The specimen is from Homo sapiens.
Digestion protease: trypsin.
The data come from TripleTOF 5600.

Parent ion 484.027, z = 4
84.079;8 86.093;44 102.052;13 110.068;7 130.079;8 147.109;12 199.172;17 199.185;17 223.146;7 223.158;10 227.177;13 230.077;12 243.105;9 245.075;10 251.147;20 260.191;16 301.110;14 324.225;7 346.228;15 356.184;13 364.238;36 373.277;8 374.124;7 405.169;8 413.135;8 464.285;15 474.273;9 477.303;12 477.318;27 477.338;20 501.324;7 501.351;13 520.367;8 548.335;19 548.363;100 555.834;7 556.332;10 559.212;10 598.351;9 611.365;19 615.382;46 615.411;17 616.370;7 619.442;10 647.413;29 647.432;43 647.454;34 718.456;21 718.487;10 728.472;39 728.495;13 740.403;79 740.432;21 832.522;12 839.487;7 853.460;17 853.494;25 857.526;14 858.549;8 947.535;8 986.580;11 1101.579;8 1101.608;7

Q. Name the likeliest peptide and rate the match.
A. HILLAVANDEELNQLLK (prob. 99%)

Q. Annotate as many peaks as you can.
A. 548.363 = b5, 615.382 = y5, 647.432 = b6, 728.472 = y6, 364.238 = b3, 477.318 = b4, 718.456 = b7, 251.147 = b2, 346.228 = b3-H2O, 857.526 = y7, 223.158 = a2, 598.351 = y5-NH3, 474.273 = b9++, 373.277 = y3, 520.367 = a5, 1101.579 = y9, 947.535 = b9, 839.487 = y7-H2O, 374.124 = DEE internal